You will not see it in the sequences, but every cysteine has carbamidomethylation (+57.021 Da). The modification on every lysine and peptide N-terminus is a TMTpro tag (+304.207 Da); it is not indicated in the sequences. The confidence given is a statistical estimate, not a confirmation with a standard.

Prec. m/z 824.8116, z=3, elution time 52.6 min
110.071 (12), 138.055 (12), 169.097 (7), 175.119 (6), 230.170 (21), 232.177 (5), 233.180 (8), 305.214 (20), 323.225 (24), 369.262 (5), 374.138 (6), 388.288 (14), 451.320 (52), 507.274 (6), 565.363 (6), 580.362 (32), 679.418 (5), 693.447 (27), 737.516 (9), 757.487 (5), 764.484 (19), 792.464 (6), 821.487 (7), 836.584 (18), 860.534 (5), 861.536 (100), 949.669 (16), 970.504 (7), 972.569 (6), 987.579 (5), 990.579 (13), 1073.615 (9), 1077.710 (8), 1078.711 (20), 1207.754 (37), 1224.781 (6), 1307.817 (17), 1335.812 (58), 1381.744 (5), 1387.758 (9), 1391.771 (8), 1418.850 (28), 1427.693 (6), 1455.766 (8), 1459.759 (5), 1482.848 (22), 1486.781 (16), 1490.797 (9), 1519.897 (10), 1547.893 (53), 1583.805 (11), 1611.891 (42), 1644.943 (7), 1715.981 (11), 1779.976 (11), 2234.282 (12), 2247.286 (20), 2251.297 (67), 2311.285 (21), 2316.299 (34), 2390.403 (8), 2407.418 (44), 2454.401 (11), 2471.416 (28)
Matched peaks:
| m/z | ion |
|---|---|
| 451.32 | y1 +K |
| 580.36 | y2 +E |
| 693.45 | y3 +L |
| 764.48 | y4 +A |
| 861.54 | y5 +P |
| 990.58 | y6 +E |
| 737.52 | b1 +K |
| 369.26 | b1²⁺ |
| 836.58 | b2 +V |
| 949.67 | b3 +I |
| 1078.71 | b4 +E |
| 1207.75 | b5 +E |
| 1335.81 | b6 +Q |
| 1482.85 | b7 +M[Oxidation] |
| 1611.89 | b8 +E |
| 1779.98 | b10 +PA |
| 972.57 | y6-H2O |
| 1073.62 | y7-CH4SO |
| 1459.76 | y10-CH4SO |
| 1418.85 | b7-CH4SO |
| 1547.89 | b8-CH4SO |
| 1644.94 | b9-CH4SO |
| 1715.98 | b10-CH4SO |
| 1307.82 | a6 |
| 169.10 | int PA |
| 374.14 | int M[Oxidation]EP |
| 305.21 | whole tag |
Sequence: KVIEEQM[Oxidation]EPALEK
ID confidence: almost certain
PTMs: oxidation on M7; Calculated monoisotopic mass: 2471.4127 Da; Mass error: +0.1 ppm; Intensity explained: 57%; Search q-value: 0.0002; Protein: Leucine-rich PPR motif-containing protein, mitochondrial (Lrpprc, Q5SGE0)

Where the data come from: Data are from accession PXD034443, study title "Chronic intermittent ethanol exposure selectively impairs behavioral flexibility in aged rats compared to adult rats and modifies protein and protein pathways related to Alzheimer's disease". The sample was sourced from Rattus norvegicus. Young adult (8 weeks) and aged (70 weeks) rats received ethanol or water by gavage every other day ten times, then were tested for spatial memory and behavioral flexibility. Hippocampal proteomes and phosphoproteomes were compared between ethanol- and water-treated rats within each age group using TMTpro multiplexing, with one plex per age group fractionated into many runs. Conditions of this sample: material: hippocampus; time: young adult (8 weeks old at start); tmt mix: ethanol gavage and water gavage rats; fraction: 24. The peptides come from proteins digested with trypsin. Data were collected on Q Exactive HF.